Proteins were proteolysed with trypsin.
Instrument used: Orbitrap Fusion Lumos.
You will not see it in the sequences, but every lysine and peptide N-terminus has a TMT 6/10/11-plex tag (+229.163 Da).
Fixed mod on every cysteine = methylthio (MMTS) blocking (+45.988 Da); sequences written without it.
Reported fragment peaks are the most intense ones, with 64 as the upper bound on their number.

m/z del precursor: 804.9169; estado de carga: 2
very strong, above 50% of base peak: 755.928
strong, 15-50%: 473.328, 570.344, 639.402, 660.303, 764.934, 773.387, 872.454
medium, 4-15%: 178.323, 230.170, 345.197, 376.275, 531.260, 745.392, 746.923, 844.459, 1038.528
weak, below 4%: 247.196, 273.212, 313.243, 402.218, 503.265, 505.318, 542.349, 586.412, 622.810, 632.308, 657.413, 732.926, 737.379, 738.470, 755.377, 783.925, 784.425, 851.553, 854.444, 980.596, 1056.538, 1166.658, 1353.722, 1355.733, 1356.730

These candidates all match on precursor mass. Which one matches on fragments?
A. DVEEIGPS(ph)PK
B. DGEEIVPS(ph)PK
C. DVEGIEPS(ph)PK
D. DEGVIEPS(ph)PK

B fits best. Number of matched b and y ions: 5 for A, 9 for B, 5 for C and 6 for D.

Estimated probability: 99%
Matched peaks: 230.17 [intact tag], 345.20 [b1], 376.28 [y1], 402.22 [b2], 473.33 [y2], 503.27 [a3], 531.26 [b3], 542.35 [y3-H3PO4], 632.31 [a4], 639.40 [y4-H3PO4], 660.30 [b4], 737.38 [y4], 738.47 [y5-H3PO4], 745.39 [a5], 755.38 [b5-H2O], 755.93 [p-H3PO4++], 773.39 [b5], 844.46 [a6], 851.55 [y6-H3PO4], 854.44 [b6-H2O], 872.45 [b6], 980.60 [y7-H3PO4], 1038.53 [b8-H3PO4], 1166.66 [y9-H3PO4]